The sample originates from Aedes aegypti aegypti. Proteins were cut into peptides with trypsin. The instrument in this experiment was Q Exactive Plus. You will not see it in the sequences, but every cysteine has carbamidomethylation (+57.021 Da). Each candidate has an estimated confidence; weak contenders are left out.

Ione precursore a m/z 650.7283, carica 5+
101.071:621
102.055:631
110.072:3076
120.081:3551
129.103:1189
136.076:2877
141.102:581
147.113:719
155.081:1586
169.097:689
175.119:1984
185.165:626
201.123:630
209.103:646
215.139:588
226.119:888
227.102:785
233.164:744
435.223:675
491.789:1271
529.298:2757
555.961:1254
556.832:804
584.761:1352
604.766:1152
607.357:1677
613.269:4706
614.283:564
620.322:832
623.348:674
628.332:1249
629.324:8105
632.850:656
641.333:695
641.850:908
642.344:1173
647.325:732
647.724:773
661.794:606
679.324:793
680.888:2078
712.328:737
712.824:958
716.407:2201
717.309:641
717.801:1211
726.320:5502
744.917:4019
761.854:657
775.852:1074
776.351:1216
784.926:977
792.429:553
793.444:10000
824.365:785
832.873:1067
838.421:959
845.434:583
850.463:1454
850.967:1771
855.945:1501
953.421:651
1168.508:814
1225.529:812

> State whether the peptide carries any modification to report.
No, nothing to report.

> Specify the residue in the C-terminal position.
Arginine, symbol R.

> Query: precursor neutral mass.
With 1.00728 as the proton mass, (m/z − 1.00728) × 5 = 3248.605 Da.

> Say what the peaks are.
175.119 → y1 +R
556.832 → y9^2
607.357 → y10^2 +T
680.888 → y11^2 +F
716.407 → y12^2 +A
744.917 → y13^2 +G
793.444 → y14^2 +P
529.298 → y14^3
850.463 → y15^2 +N
209.103 → b2 +HA
953.421 → b7
1168.508 → b9 +TN
584.761 → b9^2
1225.529 → b10 +G
613.269 → b10^2
661.794 → b11^2 +P
726.320 → b12^2 +E
775.852 → b13^2 +V
832.873 → b14^2 +N
784.926 → y14-NH3^2
717.309 → b12-H2O^2
717.801 → b12-NH3^2
824.365 → b14-NH3^2
647.325 → p-NH3^5
155.081 → int(GP)
215.139 → int(TL)
226.119 → int(PGA)
227.102 → int(PE)
101.071 → imm Q
102.055 → imm E
110.072 → imm H
120.081 → imm F
136.076 → imm Y
776.351 → b13^2 isotope
850.967 → y15^2 isotope

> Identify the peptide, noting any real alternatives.
* HADRYYFTNGPEVNPGAFTLQQLGEIRR (secure, 99%)

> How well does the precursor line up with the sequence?
Taking 650.7296 as the calculated m/z, the error equals -2.0 ppm.

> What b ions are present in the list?
b2, b7, b9, b10, b11, b12, b13 and b14.

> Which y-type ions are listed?
y1, y9, y10, y11, y12, y13, y14 and y15.

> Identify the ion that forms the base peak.
The ion observed at m/z 793.444 is y14^2. It represents the last 14 residues (PGAFTLQQLGEIRR), charge 2+.